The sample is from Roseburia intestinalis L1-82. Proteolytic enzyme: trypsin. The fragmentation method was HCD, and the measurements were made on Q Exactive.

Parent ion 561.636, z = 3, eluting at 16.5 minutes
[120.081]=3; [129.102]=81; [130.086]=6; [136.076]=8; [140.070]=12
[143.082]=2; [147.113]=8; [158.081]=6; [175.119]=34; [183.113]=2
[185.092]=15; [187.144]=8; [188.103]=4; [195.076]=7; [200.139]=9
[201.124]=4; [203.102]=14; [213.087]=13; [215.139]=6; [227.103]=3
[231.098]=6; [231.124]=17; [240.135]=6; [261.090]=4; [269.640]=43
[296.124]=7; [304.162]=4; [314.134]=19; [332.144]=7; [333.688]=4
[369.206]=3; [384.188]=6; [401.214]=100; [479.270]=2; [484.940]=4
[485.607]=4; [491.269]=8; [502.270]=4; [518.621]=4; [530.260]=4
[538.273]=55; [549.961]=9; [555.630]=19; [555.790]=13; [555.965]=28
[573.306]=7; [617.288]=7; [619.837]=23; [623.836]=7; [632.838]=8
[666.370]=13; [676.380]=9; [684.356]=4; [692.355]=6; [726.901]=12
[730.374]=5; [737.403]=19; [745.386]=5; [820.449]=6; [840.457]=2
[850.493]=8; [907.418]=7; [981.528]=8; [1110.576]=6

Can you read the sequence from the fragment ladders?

Precursor at m/z 561.636 and 3+, hence neutral mass 1681.886 Da.

The y ladder begins at 19.018 (water plus a proton) and is read from the C-terminus:
y1 175.119: +156.101 = R
y2 304.162: +129.043 = E
y3 401.214: +97.052 = P
y4 538.273: +137.059 = H
y5 666.370: +128.097 = K
y6 737.403: +71.033 = A
y7 850.493: +113.090 = L/I
y8 981.528: +131.035 = M
y9 1110.576: +129.048 = E
Delta mass, final y ion to intact peptide (MH+): 572.32 = a gap (residues unknown)

The b series goes from the N-terminus, and its starting value is a proton (1.007):
b2 231.098: +230.091 = a gap (could be E + T, or M + V, in either order)
b3 332.144: +101.046 = T

Between the cleavages of b 332.144 and y 1110.576, by the precursor mass: 241.18 = a gap (could be K + L/I, in either order)

Combined: {230.091}T{241.18}EMLAKHPER. These steps give only the mass of each gap. Read L as L or I.

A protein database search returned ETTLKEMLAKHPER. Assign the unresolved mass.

ET weighs 230.090, for the gap of 230.091.
LK weighs 241.179, for the gap of 241.18.
The peptide's calculated mass is 1681.882 Da.

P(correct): 99%
Assignments:
y1	175.119
y2	304.162
y3	401.214
y4	538.273
y4(2+)	269.640
y5	666.370
y5(2+)	333.688
y6	737.403
y6(2+)	369.206
y7	850.493
y8	981.528
y8(2+)	491.269
y9	1110.576
y9(2+)	555.790
y10(2+)	619.837
y11(2+)	676.380
y12(2+)	726.901
y12(3+)	484.940
y13(3+)	518.621
b2	231.098
b3	332.144
y3-NH3	384.188
b2-H2O	213.087
b3-H2O	314.134
b6-H2O	684.356
b11-H2O(2+)	632.838
a2	203.102
parent-H2O(3+)	555.630
internal-TL-CO	187.144
internal-AK	200.139
internal-TL	215.139
internal-PE	227.103
internal-EM	261.090
internal-LKEM	502.270
parent-H2O(3+) isotope	555.965